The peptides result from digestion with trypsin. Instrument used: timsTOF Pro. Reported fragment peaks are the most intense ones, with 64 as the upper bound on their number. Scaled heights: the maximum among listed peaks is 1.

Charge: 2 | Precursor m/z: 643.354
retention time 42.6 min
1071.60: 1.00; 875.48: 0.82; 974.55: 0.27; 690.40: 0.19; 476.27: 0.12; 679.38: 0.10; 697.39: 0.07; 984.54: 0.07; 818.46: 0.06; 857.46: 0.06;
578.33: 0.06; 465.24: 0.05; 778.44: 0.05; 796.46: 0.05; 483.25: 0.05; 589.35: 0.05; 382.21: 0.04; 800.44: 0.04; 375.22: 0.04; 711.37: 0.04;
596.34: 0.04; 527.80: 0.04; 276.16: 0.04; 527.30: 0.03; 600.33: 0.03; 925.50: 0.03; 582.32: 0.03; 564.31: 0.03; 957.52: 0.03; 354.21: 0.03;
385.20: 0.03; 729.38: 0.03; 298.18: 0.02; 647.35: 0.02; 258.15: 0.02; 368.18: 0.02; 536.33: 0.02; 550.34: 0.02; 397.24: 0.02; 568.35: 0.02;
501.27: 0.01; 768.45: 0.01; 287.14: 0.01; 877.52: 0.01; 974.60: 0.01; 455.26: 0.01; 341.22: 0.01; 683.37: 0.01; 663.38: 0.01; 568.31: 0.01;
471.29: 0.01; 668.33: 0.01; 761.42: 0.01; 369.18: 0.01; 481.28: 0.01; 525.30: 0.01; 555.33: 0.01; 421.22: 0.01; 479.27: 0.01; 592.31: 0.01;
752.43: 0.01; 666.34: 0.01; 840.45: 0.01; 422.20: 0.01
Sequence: DVPVGQTITVEK (confident)
Monoisotopic mass: 1284.6925 Da
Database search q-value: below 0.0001
Fragment annotation: y10 = 1071.60; y8 = 875.48; y9 = 974.55; y6 = 690.40; y4 = 476.27; y7 = 818.46; y8-H2O = 857.46; int. PVGQT = 483.25; y5 = 589.35; int. PVGQ = 382.21; y3 = 375.22; int. PVGQTI = 596.34; y10-H2O++ isotope = 527.80; y2 = 276.16; y10-H2O++ = 527.30; y9-NH3 = 957.52; y2-H2O = 258.15